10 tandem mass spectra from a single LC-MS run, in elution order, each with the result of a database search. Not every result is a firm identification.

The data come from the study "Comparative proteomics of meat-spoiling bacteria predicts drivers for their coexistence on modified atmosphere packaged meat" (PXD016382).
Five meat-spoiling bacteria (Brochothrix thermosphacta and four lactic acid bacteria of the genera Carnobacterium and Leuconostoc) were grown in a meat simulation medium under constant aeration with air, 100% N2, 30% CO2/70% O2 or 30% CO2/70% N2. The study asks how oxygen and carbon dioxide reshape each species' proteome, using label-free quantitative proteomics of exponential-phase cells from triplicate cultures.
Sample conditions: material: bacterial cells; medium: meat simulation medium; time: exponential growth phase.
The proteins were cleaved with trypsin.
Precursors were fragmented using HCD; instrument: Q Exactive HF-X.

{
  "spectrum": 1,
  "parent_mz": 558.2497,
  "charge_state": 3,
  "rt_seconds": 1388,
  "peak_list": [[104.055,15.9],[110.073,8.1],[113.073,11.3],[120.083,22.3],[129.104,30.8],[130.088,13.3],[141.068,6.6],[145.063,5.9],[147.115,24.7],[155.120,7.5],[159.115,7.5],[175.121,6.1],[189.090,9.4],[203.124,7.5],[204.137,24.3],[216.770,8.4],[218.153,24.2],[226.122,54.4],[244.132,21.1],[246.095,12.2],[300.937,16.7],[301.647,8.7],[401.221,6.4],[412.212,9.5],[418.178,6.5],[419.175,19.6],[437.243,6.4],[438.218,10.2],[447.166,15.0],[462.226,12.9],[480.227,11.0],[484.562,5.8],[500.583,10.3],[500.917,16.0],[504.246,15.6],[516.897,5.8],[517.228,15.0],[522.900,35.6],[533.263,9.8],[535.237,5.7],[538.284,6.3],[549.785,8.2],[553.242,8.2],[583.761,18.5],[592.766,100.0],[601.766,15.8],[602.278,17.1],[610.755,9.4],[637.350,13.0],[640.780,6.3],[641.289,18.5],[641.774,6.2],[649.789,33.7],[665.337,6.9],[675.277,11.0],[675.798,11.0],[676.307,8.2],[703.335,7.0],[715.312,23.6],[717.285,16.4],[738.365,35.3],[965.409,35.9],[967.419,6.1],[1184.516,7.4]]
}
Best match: GSVMNPN(-17.03)DHPHGGGEGK (confidence 0.70); else none of these (confidence 0.30)
Precursor neutral mass: 1671.727 Da
Fragment ions: 104.06 (immonium M); 110.07 (immonium H); 129.10 (y1-18); 130.09 (y1-17); 145.06 (b2); 147.12 (y1); 204.14 (y2); 226.12 (b3-18); 244.13 (b3); 246.10 (MN internal); 438.22 (y9(2+)); 447.17 (PN(-17.03)DH internal); 504.25 (y6); 535.24 (y11-18(2+)); 583.76 (y12-18(2+)); 592.77 (y12(2+)); 640.78 (y13-18(2+)); 649.79 (y13(2+)); 715.31 (y14(2+)); 738.37 (y8); 1184.52 (y12)

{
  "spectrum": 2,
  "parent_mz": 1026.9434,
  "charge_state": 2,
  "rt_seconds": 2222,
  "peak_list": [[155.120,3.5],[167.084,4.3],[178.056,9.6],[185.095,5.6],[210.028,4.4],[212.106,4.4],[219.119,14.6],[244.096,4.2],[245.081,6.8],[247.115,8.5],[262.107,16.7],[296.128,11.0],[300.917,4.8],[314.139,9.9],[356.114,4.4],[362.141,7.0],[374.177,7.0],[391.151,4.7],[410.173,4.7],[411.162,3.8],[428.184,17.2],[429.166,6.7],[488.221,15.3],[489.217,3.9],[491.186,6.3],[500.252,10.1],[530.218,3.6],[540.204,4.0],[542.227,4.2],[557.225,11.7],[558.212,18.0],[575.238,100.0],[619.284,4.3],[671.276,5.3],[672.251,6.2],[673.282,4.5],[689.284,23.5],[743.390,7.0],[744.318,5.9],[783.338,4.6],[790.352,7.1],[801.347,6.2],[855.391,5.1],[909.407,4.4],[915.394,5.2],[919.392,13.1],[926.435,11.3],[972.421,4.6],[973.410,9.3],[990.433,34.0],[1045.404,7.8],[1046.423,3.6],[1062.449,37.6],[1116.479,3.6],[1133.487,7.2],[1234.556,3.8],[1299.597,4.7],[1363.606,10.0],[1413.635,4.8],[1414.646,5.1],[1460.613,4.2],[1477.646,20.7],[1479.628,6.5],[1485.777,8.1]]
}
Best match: M(+15.99)VDEKGNEAPFENPSENE as its M+1 isotope (confidence 0.99)
Explained intensity: 77%
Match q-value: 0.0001
Protein match: Exodeoxyribonuclease 7 small subunit (xseB, A0AAW9JST0)
Precursor neutral mass: 2051.872 Da (M+1 peak)
Stretches of unproven order: M1-V2, G6-N7, P10-F11, P14-S15, N17-E18
Fragment ions: 167.08 (PS-18 internal); 185.10 (PS internal); 212.11 (NP internal); 219.12 (a2); 244.10 (y2-18); 245.08 (y2-17); 247.12 (b2); 262.11 (y2); 296.13 (PSE-18 internal); 314.14 (PSE internal); 362.14 (b3); 374.18 (PFE internal); 391.15 (y3); 428.18 (ENPS internal); 488.22 (PFEN internal); 491.19 (b4); 557.23 (y5-18); 558.21 (y5-17); 575.24 (y5); 619.28 (b5); 671.28 (y6-18); 672.25 (y6-17); 689.28 (y6); 790.35 (b7); 855.39 (b8-64); 919.39 (b8); 926.44 (b9-64); 972.42 (b9-18); 973.41 (b9-17); 990.43 (b9); 1062.45 (y9); 1133.49 (y10); 1234.56 (b11); 1299.60 (b12-64); 1363.61 (b12); 1460.61 (b13-17); 1477.65 (b13)

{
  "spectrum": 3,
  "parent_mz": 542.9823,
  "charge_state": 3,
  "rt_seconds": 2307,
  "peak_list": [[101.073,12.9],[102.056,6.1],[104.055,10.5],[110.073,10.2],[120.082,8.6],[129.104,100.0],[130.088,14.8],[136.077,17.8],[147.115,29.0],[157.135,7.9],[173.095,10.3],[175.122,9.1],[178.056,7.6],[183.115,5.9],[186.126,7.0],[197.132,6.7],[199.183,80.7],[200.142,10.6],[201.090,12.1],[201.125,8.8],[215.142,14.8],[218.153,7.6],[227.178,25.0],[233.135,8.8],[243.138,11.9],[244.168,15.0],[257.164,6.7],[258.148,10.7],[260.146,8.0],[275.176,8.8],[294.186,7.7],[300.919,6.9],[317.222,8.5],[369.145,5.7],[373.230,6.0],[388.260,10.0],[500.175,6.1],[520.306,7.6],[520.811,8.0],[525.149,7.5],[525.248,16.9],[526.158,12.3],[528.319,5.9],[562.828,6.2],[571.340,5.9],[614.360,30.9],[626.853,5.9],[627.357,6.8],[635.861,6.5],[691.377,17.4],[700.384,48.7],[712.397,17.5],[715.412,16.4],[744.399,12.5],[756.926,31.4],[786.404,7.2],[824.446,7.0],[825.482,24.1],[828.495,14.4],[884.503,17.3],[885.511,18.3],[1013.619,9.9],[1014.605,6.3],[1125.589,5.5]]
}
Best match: IIEEQGKLTPELQK as its M+1 isotope (confidence 0.99)
Explained intensity: 59%
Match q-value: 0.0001
Protein match: Tex family protein (RAK27_02240, A0AAW9K2F2)
Precursor neutral mass: 1625.925 Da (M+1 peak)
Stretches of unproven order: G6-K7, P10-E11
Fragment ions: 101.07 (immonium Q); 102.06 (immonium E); 129.10 (y1-18); 130.09 (y1-17); 147.12 (y1); 186.13 (GK internal); 197.13 (LT-18 internal); 199.18 (a2); 215.14 (LT internal); 227.18 (b2); 243.14 (IE internal); 257.16 (y2-18); 258.15 (y2-17); 275.18 (y2); 388.26 (y3); 562.83 (y10-17(2+)); 571.34 (y10(2+)); 614.36 (y5); 626.85 (y11-18(2+)); 627.36 (y11-18(2+) iso1); 635.86 (y11(2+)); 691.38 (y12-18(2+)); 700.38 (y12(2+)); 715.41 (y6); 756.93 (y13(2+)); 828.50 (y7); 1013.62 (y9)

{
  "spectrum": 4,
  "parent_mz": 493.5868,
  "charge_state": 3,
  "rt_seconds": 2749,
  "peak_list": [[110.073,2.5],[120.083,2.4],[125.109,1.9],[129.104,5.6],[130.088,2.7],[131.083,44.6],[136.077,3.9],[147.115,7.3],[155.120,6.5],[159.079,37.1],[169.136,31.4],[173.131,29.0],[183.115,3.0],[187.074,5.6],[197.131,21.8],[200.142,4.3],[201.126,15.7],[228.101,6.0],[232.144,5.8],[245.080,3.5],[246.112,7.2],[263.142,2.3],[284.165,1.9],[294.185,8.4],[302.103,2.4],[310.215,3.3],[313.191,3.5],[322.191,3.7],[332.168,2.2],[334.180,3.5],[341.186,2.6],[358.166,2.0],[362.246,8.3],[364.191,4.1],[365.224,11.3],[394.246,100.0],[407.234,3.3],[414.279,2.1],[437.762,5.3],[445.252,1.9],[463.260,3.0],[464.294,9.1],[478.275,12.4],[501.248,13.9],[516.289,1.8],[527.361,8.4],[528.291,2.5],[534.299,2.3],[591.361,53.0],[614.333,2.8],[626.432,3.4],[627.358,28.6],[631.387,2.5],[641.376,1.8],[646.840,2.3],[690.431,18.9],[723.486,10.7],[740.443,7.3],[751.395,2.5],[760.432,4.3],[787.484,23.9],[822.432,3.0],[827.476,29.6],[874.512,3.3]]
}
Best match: DADEIIAHIPGN(+0.98)GR (confidence 0.70); else none of these (confidence 0.30)
Precursor neutral mass: 1477.739 Da
Fragment ions: 110.07 (immonium H); 159.08 (a2); 187.07 (b2); 232.14 (y2); 302.10 (b3); 501.25 (y5); 516.29 (y10-17(2+)); 614.33 (y6); 646.84 (y12(2+)); 751.40 (y7); 822.43 (y8)

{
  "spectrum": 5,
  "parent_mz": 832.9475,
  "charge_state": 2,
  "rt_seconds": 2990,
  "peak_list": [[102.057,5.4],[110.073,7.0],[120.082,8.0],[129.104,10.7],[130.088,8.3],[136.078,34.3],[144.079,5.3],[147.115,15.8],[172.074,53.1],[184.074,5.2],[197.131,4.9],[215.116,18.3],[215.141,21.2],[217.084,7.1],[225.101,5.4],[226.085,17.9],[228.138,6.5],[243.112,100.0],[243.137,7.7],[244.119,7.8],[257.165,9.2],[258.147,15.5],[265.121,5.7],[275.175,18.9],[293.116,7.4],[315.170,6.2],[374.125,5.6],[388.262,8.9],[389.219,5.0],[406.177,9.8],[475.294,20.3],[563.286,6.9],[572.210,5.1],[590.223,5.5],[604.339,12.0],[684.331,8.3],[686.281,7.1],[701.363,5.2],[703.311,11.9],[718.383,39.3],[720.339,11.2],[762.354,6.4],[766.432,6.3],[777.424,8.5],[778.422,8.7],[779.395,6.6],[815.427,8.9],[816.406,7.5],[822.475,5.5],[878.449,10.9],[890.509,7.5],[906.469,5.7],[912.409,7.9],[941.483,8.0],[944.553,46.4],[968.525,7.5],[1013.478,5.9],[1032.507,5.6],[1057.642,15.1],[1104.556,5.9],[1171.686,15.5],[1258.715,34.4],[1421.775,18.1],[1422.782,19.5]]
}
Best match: NGAYSNLLLNESIQK as its M+1 isotope (confidence 0.99)
Explained intensity: 72%
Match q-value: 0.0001
Protein match: 16S rRNA (cytosine(967)-C(5))-methyltransferase (rsmB, A0AAW9JV06)
Precursor neutral mass: 1663.880 Da (M+1 peak)
Stretches of unproven order: N1-G2
Fragment ions: 102.06 (immonium E); 129.10 (y1-18); 130.09 (y1-17); 136.08 (immonium Y); 144.08 (a2); 147.12 (y1); 172.07 (b2); 215.12 (a3); 217.08 (ES internal); 225.10 (b3-18); 226.09 (b3-17); 228.14 (NL internal); 243.11 (b3); 257.17 (y2-18); 258.15 (y2-17); 275.18 (y2); 315.17 (SNL internal); 388.26 (y3); 406.18 (b4); 475.29 (y4); 590.22 (b6-17); 604.34 (y5); 703.31 (b7-17); 718.38 (y6); 720.34 (b7); 816.41 (b8-17); 944.55 (y8); 1057.64 (y9); 1171.69 (y10); 1258.72 (y11); 1421.78 (y12); 1422.78 (y12 iso1)

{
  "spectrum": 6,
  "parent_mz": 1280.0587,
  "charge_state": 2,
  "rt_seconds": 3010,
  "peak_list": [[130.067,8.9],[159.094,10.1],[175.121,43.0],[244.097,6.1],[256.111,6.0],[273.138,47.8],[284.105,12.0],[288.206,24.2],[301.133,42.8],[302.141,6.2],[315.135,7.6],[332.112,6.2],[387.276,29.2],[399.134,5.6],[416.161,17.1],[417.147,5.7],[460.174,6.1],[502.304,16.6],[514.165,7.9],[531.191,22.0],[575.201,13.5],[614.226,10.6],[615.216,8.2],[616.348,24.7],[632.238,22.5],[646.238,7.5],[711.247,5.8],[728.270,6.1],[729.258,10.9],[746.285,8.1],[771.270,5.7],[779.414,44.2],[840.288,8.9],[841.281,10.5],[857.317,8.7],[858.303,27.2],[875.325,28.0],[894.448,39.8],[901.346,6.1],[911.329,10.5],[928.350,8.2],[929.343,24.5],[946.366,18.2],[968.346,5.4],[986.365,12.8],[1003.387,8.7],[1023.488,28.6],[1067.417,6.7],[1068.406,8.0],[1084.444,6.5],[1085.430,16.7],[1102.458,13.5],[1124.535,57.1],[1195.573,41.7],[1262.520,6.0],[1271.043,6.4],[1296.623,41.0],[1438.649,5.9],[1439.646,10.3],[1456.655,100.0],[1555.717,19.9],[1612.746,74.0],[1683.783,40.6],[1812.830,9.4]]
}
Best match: NWDDTNEAGVC(+57.02)TATEDYNDVIR as its M+1 isotope (confidence 0.99)
Explained intensity: 90%
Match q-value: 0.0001
Protein match: tRNA-specific 2-thiouridylase MnmA (mnmA, A0AAW9K9J1)
Precursor neutral mass: 2558.103 Da (M+1 peak)
Stretches of unproven order: N1-W2
Fragment ions: 159.09 (immonium W); 175.12 (y1); 244.10 (NE internal); 273.14 (a2); 284.11 (b2-17); 288.21 (y2); 301.13 (b2); 315.14 (NEA internal); 332.11 (DDT internal); 387.28 (y3); 399.13 (b3-17); 416.16 (b3); 417.15 (WDD internal); 460.17 (DTNE internal); 502.30 (y4); 514.17 (b4-17); 531.19 (b4); 614.23 (b5-18); 615.22 (b5-17); 616.35 (y5); 632.24 (b5); 728.27 (b6-18); 729.26 (b6-17); 746.29 (b6); 779.41 (y6); 857.32 (b7-18); 858.30 (b7-17); 875.33 (b7); 894.45 (y7); 928.35 (b8-18); 929.34 (b8-17); 946.37 (b8); 986.37 (b9-17); 1003.39 (b9); 1023.49 (y8); 1084.44 (b10-18); 1085.43 (b10-17); 1102.46 (b10); 1124.54 (y9); 1195.57 (y10); 1271.04 (precursor-17(2+)); 1296.62 (y11); 1438.65 (y12-18); 1439.65 (y12-18 iso1); 1456.66 (y12); 1555.72 (y13); 1612.75 (y14); 1683.78 (y15); 1812.83 (y16)

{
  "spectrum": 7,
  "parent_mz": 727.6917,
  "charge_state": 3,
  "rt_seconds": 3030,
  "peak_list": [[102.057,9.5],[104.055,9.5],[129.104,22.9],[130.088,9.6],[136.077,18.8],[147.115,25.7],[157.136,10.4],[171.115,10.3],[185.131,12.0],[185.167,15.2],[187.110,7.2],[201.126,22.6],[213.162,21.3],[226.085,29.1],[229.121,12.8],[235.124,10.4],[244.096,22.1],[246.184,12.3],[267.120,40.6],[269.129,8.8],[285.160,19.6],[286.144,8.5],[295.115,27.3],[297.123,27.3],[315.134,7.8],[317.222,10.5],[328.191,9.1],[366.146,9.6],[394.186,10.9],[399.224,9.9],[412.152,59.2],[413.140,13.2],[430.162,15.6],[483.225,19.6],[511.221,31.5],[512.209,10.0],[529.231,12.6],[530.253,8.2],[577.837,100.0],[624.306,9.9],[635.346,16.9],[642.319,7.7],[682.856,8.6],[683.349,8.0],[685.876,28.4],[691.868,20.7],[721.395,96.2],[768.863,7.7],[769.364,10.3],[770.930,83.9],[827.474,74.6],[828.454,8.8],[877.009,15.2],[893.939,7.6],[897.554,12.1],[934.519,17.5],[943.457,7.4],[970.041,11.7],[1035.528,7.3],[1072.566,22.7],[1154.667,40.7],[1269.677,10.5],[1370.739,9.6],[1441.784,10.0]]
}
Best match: DLTEAITAYQSGYVHMHSR as its M+2 isotope (confidence 0.35); else MYVMASDPHTGEILAMTGQK as its M+1 isotope (confidence 0.10); else none of these (confidence 0.55)
Precursor neutral mass: 2180.053 Da (M+2 peak)
Fragment ions for the first candidate: 104.06 (immonium M); 136.08 (immonium Y); 201.13 (a2); 229.12 (b2); 530.25 (b5); 768.86 (y13(2+)); 769.36 (y13(2+) iso1)

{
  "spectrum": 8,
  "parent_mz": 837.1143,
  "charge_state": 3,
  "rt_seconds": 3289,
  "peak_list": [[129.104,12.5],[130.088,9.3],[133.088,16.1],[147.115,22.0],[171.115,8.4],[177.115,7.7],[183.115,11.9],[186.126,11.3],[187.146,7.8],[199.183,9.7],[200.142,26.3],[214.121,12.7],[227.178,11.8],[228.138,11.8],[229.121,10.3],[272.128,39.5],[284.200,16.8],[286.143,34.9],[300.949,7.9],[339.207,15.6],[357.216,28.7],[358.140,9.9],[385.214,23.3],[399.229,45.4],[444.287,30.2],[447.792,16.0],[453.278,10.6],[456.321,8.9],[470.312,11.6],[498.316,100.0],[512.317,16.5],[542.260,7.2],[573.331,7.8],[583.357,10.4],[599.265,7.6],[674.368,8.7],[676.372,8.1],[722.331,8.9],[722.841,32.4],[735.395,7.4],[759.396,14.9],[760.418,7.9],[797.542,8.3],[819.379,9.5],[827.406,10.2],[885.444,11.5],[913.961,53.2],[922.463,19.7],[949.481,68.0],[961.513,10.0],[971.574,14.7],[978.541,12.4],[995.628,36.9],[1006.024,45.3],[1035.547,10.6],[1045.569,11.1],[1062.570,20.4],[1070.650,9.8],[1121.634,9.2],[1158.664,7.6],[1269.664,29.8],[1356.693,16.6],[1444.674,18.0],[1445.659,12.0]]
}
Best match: VDGLLLAGGQDISPHLYGEEPSIK as its M+1 isotope (confidence 0.99)
Explained intensity: 49%
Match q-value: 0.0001
Protein match: Gamma-glutamyl-gamma-aminobutyrate hydrolase family protein (RAK27_00410, A0AAW9JNQ5)
Precursor neutral mass: 2508.321 Da (M+1 peak)
Stretches of unproven order: V1-G3, G9-D11, P14-H15, G18-E19, P21-I23
Fragment ions: 129.10 (y1-18); 130.09 (y1-17); 147.12 (y1); 272.13 (b3); 284.20 (GLL internal); 286.14 (DGL internal); 357.22 (a4); 358.14 (GGQD internal); 385.21 (b4); 399.23 (DGLL internal); 444.29 (y4); 573.33 (y5); 735.40 (y13(2+)); 759.40 (y7); 885.44 (y16(2+)); 913.96 (y17(2+)); 922.46 (y8); 949.48 (y18(2+)); 1006.02 (y19(2+)); 1035.55 (y9); 1062.57 (y20(2+)); 1269.66 (y11); 1356.69 (y12)

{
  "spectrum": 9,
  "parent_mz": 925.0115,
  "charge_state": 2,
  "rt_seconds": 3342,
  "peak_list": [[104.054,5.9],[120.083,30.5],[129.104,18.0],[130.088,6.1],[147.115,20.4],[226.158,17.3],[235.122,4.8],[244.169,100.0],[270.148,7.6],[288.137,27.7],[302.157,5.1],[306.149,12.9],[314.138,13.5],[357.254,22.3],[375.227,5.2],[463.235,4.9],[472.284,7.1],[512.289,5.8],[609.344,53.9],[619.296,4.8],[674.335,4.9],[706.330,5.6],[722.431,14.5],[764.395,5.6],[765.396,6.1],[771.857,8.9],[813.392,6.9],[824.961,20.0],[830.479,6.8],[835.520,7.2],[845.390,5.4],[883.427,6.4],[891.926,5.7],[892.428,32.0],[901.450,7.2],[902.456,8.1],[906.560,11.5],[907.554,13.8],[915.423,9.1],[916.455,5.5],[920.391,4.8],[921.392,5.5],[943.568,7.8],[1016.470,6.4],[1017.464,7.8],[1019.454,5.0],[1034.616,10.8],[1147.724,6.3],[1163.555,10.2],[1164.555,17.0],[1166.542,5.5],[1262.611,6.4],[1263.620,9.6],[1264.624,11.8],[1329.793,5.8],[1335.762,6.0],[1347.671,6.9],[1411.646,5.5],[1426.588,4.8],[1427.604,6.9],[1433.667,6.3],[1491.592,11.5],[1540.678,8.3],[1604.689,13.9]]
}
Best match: AGAPTDSTIQALLPHLDK as its M+1 isotope (confidence 0.99)
Explained intensity: 23%
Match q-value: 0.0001
Protein match: 6-phosphogluconate dehydrogenase, decarboxylating (gndA, A0AAW9K7Q2)
Precursor neutral mass: 1848.008 Da (M+1 peak)
Stretches of unproven order: A1-A3, P4-I9, L16-D17
Fragment ions: 129.10 (y1-18); 130.09 (y1-17); 147.12 (y1); 375.23 (y3); 512.29 (y4); 609.34 (y5); 722.43 (y6); 824.96 (y15(2+)); 835.52 (y7); 906.56 (y8); 1034.62 (y9)

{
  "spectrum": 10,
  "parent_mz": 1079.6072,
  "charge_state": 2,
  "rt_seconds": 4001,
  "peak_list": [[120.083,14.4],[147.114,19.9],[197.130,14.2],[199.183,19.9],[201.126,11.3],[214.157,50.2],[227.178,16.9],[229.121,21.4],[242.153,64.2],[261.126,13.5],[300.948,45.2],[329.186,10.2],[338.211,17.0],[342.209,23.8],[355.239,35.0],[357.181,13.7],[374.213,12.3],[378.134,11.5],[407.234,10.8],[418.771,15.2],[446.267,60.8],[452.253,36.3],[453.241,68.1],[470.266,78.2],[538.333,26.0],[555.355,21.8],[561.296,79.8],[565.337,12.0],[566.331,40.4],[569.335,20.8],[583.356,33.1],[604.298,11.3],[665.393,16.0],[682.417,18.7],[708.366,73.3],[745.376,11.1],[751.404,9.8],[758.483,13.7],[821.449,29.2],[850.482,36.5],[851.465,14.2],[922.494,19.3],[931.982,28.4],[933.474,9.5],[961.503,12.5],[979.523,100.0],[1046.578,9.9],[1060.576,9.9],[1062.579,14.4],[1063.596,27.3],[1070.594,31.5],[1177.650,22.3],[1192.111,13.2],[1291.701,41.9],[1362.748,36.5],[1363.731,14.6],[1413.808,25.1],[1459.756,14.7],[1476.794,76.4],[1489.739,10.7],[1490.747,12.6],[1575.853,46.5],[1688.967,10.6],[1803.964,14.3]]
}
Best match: QLLDIVNANVVGTIFN(+0.98)GLEK (confidence 0.99)
Explained intensity: 78%
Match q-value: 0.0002
Protein match: Tyrosine-protein kinase CpsD (RAK27_08225, A0AAW9K4L9)
Precursor neutral mass: 2157.200 Da
Stretches of unproven order: Q1-L2, G17-E19
Fragment ions: 120.08 (immonium F); 147.11 (y1); 199.18 (LL-28 internal); 201.13 (LD-28 internal); 214.16 (a2); 227.18 (LL internal); 229.12 (LD internal); 242.15 (b2); 338.21 (b3-17); 342.21 (LLD internal); 355.24 (b3); 446.27 (y4); 452.25 (b4-18); 453.24 (b4-17); 470.27 (b4); 555.36 (a5); 561.30 (y5); 565.34 (b5-18); 566.33 (b5-17); 583.36 (b5); 665.39 (b6-17); 682.42 (b6); 708.37 (y6); 821.45 (y7); 850.48 (b8-17); 922.49 (y8); 961.50 (y9-18); 979.52 (y9); 1060.58 (y10-18); 1063.60 (b10-17); 1070.59 (precursor-18(2+)); 1177.65 (y11); 1291.70 (y12); 1362.75 (y13); 1459.76 (y14-17); 1476.79 (y14); 1575.85 (y15); 1688.97 (y16); 1803.96 (y17)